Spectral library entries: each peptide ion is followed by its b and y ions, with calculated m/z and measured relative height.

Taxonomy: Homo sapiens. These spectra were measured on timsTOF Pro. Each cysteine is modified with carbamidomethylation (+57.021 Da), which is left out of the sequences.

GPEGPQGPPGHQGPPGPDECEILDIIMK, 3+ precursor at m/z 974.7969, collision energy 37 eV
[438.198:47] <b5>
[504.321:51] <y4>
[566.257:50] <b6>
[623.278:43] <b7>
[647.302:52] <b14^2+>
[720.331:76] <b8>
[732.432:36] <y6>
[863.923:69] <y15^2+>
[892.434:52] <y16^2+>
[974.559:17] <y8>
[1139.523:57] <b12>
[1150.556:43] <y21^2+>
[1179.067:73] <y22^2+>
[1263.632:55] <y10>
[1384.655:100] <y26^2+>

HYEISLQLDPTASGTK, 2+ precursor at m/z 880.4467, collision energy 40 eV
[301.130:58] <b2>
[430.172:35] <b3>
[543.256:19] <b4>
[630.288:35] <b5>
[743.372:66] <b6>
[871.431:100] <b7>
[984.515:63] <b8>
[1130.605:36] <y11>
[1217.637:18] <y12>
[1330.721:11] <y13>

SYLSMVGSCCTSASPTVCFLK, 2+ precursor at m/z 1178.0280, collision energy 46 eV
[738.349:94] <b7>
[864.465:42] <y7>
[951.497:100] <y8>
[1022.534:96] <y9>
[1109.566:53] <y10>
[1210.614:63] <y11>
[1370.644:38] <y12>

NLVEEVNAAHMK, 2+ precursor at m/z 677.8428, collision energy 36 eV
[228.134:100] <b2>
[415.212:88] <y3>
[557.286:61] <y5>
[671.329:92] <y6>
[770.398:64] <y7>
[899.440:32] <y8>
[1028.483:63] <y9>
[1127.551:76] <y10>

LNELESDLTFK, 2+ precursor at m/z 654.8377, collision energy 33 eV
[228.134:25] <b2>
[294.181:35] <y2>
[357.177:22] <b3>
[395.229:24] <y3>
[470.261:15] <b4>
[508.313:41] <y4>
[599.304:26] <b5>
[623.340:24] <y5>
[686.336:2] <b6>
[710.372:44] <y6>
[801.362:13] <b7>
[839.415:100] <y7>
[952.499:52] <y8>
[1081.541:22] <y9>
[1195.584:45] <y10>

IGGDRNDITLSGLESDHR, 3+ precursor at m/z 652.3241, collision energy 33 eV
[312.178:47] <y2>
[364.670:38] <b7^2+>
[378.685:30] <y6^2+>
[421.212:39] <b8^2+>
[427.205:23] <y3>
[450.712:45] <y8^2+>
[471.736:38] <b9^2+>
[499.262:25] <b5>
[507.254:25] <y9^2+>
[514.237:45] <y4>
[528.278:23] <b10^2+>
[557.778:50] <y10^2+>
[571.794:38] <b11^2+>
[600.304:14] <b12^2+>
[613.305:18] <b6>
[643.279:51] <y5>
[728.332:62] <b7>
[756.363:70] <y6>
[813.385:100] <y7>
[841.416:77] <b8>
[900.417:63] <y8>
[921.440:10] <y17^2+>
[942.464:58] <b9>
[1013.501:24] <y9>
[1055.548:39] <b10>
[1114.549:17] <y10>
[1142.580:34] <b11>
[1199.601:8] <b12>
[1227.633:19] <y11>
[1456.703:9] <y13>

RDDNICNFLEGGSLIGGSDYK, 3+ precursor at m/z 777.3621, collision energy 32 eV
[501.205:32] <b4>
[518.219:61] <b8^2+>
[614.289:49] <b5>
[626.278:72] <y6>
[739.362:51] <y7>
[774.320:30] <b6>
[852.446:62] <y8>
[888.363:47] <b7>
[909.926:93] <b17^2+>
[939.478:32] <y9>
[972.462:43] <y18^2+>
[996.500:53] <y10>
[1029.975:53] <y19^2+>
[1035.431:59] <b8>
[1053.521:59] <y11>
[1148.515:100] <b9>
[1182.564:89] <y12>
[1277.558:14] <b10>
[1295.648:39] <y13>

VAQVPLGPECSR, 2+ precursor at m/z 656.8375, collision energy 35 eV
[299.171:100] <b3>
[648.277:57] <y5>
[705.298:99] <y6>
[818.383:49] <y7>
[915.435:94] <y8>